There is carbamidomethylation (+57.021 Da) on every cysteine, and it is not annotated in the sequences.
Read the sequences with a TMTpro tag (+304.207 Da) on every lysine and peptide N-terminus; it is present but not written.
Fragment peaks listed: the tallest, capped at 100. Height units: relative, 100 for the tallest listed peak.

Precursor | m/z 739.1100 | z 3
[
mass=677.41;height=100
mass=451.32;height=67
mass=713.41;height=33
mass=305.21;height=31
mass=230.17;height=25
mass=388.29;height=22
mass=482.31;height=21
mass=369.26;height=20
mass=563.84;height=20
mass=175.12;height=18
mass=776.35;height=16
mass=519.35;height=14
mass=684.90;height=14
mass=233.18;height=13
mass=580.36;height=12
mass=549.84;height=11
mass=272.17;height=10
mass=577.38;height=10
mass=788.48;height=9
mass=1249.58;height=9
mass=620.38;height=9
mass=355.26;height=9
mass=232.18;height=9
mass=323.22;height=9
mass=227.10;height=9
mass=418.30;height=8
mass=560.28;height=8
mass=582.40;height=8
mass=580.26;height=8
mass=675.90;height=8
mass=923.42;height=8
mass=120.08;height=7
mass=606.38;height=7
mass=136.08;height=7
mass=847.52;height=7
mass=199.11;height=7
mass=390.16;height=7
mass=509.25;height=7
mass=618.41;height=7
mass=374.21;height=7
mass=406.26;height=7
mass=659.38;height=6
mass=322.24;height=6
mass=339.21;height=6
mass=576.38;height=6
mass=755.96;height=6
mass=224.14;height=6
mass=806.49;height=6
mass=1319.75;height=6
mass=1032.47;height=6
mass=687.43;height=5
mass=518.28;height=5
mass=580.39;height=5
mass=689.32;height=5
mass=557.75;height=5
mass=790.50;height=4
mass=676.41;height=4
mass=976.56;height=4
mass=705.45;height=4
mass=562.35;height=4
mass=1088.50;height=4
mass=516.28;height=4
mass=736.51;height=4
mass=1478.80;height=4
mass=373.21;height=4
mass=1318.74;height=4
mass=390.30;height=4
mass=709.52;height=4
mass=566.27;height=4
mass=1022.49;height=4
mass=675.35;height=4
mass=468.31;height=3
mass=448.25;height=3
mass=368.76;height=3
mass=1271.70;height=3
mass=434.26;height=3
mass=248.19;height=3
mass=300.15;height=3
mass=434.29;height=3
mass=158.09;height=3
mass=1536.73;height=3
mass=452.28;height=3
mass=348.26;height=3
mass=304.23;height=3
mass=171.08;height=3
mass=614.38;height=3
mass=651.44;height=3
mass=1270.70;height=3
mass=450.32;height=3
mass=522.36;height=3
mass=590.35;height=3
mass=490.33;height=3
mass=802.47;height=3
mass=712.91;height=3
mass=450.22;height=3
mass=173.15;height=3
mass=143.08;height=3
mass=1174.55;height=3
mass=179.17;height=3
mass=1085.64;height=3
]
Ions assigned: y1 +K 451.32 | y2 +E 580.36 | y3 +P 677.41 | y3++ 339.21 | y4 +L 790.50 | y5 +G 847.52 | y6 +E 976.56 | y10 1478.80 | b1++ +K 369.26 | b3++ +PE 482.31 | b4++ +Y 563.84 | b5++ +L 620.38 | b6++ +E 684.90 | b7++ +G 713.41 | y1-NH3 434.29 | y2-H2O 562.35 | b6-H2O++ 675.90 | a1 709.52 | PE-CO internal 199.11 | PE internal 227.10 | LEG internal 300.15 | PEY internal 390.16 | PEYLEG internal 689.32 | imm. Y 136.08 | cleaved tag 305.21
Matches:
1) KPEYLEGLPEK	near certain
Mods: only the fixed ones | Theoretical neutral mass: 2214.3082 Da | Explained intensity: 47% | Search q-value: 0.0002 | Precursor neutral mass: 2214.308 Da

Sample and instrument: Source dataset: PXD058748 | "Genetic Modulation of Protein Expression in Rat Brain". The sample was sourced from Rattus norvegicus. Experimental condition: material: whole brain. The digesting enzyme was trypsin. The mass spectrometer used was Orbitrap Fusion, with HCD as the fragmentation method.